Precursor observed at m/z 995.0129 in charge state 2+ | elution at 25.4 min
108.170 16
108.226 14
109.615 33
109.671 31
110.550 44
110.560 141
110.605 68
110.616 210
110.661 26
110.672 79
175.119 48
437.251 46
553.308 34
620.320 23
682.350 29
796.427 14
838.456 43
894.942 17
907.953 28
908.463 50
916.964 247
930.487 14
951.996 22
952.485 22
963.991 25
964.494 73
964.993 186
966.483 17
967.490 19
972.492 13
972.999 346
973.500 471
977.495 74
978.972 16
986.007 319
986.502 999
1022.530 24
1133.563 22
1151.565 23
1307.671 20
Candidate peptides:
1. (-17.03)-QTAIRERENQLTEVYR (prob. 0.90)
Calculated monoisotopic mass: 1988.0076 Da
Share of listed intensity explained: 42%
Bond coverage: 6 of 15
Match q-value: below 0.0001
Source protein: Uncharacterized protein (Amuc_1473, B2UL22)
Location: 259-274
Stretches of unproven order: Q1-R5, N9-E13, V14-Y15
Annotated peaks:
108.170 16 ?
108.226 14 ?
109.615 33 ?
109.671 31 ?
110.550 44 ?
110.560 141 ?
110.605 68 ?
110.616 210 ?
110.661 26 ?
110.672 79 ?
175.119 48 y_1
437.251 46 y_3
553.308 34 b_5
620.320 23 ?
682.350 29 b_6
796.427 14 ?
838.456 43 b_7
894.942 17 ?
907.953 28 b_15(2+)
908.463 50 ?
916.964 247 ?
930.487 14 y_15-18(2+)
951.996 22 ?
952.485 22 ?
963.991 25 ?
964.494 73 ?
964.993 186 ?
966.483 17 ?
967.490 19 b_8
972.492 13 ?
972.999 346 ?
973.500 471 ?
977.495 74 ?
978.972 16 ?
986.007 319 parent-18(2+)
986.502 999 parent-17(2+)
1022.530 24 y_8
1133.563 22 y_9-18
1151.565 23 y_9
1307.671 20 y_10

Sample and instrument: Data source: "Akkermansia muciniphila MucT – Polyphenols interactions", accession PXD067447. Species sampled: Akkermansia muciniphila ATCC BAA-835. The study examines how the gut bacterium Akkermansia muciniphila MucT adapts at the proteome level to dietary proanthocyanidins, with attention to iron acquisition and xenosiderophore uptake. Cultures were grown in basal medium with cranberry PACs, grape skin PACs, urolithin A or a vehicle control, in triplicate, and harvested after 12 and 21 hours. Sample conditions: strain: MucT (ATCC BAA-835); material: cells; medium: basal medium; treatment: vehicle control; time: 12 h. Peptides were produced with trypsin as the protease. MS2 spectra: HCD, acquired on Orbitrap Exploris 480.